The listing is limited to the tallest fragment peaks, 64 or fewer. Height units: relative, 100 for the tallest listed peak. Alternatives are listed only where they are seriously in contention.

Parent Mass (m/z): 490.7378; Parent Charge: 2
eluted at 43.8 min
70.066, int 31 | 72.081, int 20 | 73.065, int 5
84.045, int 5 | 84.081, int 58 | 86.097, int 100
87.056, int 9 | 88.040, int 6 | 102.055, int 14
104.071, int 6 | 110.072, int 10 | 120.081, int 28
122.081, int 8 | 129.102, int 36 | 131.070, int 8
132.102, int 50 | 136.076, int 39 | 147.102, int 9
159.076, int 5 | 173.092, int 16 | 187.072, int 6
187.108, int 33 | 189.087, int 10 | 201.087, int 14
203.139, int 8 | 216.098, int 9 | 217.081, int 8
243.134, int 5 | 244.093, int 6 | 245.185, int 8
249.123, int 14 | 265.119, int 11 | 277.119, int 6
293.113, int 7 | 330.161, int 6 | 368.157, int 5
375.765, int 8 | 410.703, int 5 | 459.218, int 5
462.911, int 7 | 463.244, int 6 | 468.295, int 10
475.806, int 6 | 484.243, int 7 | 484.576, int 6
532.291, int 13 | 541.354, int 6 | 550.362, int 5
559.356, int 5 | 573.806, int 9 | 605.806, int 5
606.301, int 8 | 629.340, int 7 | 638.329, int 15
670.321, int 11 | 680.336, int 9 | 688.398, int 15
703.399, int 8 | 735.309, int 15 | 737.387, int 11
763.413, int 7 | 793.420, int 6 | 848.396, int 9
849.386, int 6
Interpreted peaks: 132.102 = y1; 203.139 = y2; 737.387 = y7; 244.093 = b2; 87.056 = a1; 216.098 = a2; 84.045 = Imm-E-H2O; 84.081 = Imm-K-NH3; 86.097 = Imm-L/I; 88.040 = Imm-D; 102.055 = Imm-E; 120.081 = Imm-F
Suggested sequence: NEFKGSDAL
Est. probability: 45%
Precursor neutral mass: 979.461 Da

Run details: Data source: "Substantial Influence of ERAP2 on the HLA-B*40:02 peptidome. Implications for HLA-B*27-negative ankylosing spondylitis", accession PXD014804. Sampled organism(s): Homo sapiens. Sample conditions: strain: HMy2.C1R transfected with HLA-B*40:02; material: B lymphoblastoid cells; extract: HLA class I-bound peptides (W6/32 immunoaffinity, acid elution). These peptides were analyzed without prior protease digestion. Setup: Q Exactive, HCD.